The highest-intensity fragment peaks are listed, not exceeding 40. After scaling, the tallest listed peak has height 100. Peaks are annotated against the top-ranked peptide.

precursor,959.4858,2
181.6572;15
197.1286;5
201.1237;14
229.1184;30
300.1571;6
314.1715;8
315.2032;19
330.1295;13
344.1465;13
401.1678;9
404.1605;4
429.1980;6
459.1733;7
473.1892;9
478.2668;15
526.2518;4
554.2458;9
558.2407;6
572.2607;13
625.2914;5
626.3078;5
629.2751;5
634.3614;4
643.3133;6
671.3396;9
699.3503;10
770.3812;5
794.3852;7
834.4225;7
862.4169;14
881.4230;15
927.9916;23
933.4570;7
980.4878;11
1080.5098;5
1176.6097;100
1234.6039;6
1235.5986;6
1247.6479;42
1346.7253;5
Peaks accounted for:
197.13  internal PV
201.12  a2
229.12  b2
315.20  y3
330.13  internal DDV
344.15  internal IDD
401.17  internal DDVA
404.16  internal VSC[Carbamidomethyl]G
473.19  internal EIDD
478.27  y4
554.25  b5-H2O
572.26  b5
634.36  y6
794.39  y7
881.42  y8
980.49  y9
1176.61  y11
1247.65  y12
1346.73  y13
Top hit: VEIDDVAPVVSC[Carbamidomethyl]GVYPAK
Est. probability: 98%
Formula: C85H136N20O28S
Explained intensity: 67%
Bond coverage: 10 of 17
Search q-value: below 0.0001
Taxon: Mycobacterium tuberculosis
Order not fixed by the main ion series: V1-E2, I3-D5, P8-V9, G13-V14, P16-K18

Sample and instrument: The sample derives from Mycobacterium tuberculosis H37Rv. Enzymatic digestion was performed using trypsin. Data acquired on Orbitrap Eclipse.